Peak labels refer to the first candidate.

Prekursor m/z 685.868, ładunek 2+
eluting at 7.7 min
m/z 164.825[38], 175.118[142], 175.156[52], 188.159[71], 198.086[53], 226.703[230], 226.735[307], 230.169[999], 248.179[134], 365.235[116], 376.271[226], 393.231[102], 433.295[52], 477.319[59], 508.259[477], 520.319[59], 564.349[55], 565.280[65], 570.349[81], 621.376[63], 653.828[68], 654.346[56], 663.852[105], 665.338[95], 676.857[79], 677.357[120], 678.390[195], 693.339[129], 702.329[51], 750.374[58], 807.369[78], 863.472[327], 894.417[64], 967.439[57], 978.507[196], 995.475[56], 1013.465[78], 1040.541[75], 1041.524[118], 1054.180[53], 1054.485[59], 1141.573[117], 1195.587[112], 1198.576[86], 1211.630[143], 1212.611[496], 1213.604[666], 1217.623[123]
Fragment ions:
376.271  y1
477.319  y2
564.349  y3
621.376  y4
678.390  y5
863.472  y7
978.507  y8
393.231  b1
508.259  b2
565.280  b3
693.339  b4
750.374  b5
807.369  b6
894.417  b7
995.475  b8
365.235  a1
665.338  a4
676.857  prec-H2O++
677.357  prec-NH3++
230.169  intact tag
Putative peptide: [TMT6plex]-YDGQGGSTK[TMT6plex]
Probability correct: 0.99
Modifications: a TMT 6/10/11-plex tag on the N-terminus and a TMT 6/10/11-plex tag on K9 | Monoisotopic mass: 1369.7243 Da | Explained intensity: 49% | Cleavages seen: 8 of 8 | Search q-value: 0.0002

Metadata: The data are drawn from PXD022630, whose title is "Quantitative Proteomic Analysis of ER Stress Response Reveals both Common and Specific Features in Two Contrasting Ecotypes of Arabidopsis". The biological material was derived from Arabidopsis thaliana. Protein digestion was performed with trypsin. Spectra were recorded on Q Exactive using HCD fragmentation.